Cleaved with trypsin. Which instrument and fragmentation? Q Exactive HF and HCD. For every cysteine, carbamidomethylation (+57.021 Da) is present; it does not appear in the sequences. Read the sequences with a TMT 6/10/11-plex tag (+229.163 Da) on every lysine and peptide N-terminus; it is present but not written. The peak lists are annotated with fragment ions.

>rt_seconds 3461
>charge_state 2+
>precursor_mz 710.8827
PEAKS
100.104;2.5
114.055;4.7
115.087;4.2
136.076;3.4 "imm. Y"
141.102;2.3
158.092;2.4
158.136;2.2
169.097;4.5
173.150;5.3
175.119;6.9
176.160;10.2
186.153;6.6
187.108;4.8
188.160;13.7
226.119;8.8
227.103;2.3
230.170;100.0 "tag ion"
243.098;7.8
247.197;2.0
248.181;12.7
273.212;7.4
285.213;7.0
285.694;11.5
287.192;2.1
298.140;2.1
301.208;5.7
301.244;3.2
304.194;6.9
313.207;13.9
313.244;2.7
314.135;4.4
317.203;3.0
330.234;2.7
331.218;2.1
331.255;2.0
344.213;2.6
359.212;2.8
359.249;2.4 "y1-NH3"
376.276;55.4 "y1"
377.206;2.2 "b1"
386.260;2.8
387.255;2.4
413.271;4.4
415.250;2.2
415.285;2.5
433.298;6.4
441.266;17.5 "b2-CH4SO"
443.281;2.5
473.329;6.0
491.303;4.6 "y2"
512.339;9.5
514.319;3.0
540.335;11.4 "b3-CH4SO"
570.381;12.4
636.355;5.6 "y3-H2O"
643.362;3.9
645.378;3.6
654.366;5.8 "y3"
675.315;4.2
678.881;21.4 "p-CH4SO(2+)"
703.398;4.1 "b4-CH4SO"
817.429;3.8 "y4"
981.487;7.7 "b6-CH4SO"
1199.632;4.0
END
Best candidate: M[Oxidation]QVYYDK (high)
Precursor neutral mass: 1419.751 Da; Order not shown by the fragments: Q2-V3